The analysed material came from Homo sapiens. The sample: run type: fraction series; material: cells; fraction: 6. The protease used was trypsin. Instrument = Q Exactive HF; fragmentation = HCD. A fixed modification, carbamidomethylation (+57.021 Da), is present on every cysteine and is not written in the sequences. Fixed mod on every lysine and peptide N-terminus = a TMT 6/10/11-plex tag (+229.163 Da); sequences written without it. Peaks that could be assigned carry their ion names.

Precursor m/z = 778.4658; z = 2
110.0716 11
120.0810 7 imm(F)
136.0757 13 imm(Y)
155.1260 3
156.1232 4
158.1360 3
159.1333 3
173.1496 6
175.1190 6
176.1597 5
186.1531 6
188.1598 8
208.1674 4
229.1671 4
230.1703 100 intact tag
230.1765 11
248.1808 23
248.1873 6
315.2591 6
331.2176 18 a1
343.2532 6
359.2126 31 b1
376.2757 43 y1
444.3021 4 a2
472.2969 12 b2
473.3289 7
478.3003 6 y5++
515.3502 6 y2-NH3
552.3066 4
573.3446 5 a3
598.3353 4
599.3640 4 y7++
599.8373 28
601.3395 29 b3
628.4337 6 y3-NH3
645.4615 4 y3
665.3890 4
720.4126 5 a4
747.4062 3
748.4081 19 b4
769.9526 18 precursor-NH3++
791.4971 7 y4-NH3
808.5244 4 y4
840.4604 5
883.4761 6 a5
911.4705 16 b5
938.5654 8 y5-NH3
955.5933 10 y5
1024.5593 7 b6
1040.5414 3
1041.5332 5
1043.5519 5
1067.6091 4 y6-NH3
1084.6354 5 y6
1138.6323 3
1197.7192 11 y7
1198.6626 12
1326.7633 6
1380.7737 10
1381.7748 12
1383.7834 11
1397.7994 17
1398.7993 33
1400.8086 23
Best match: ELEFYLRK
Match probability: 99%
Molecular formula: C68[13C]8H120N14[15N]2O18; Monoisotopic mass: 1554.9176 Da; Mass error: -0.3 ppm; Intensity explained: 56%; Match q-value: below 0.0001; Protein match: Small ribosomal subunit protein eS8 (RPS8, P62241); Organism: Homo sapiens; Precursor neutral mass: 1554.917 Da; Order taken from the database: none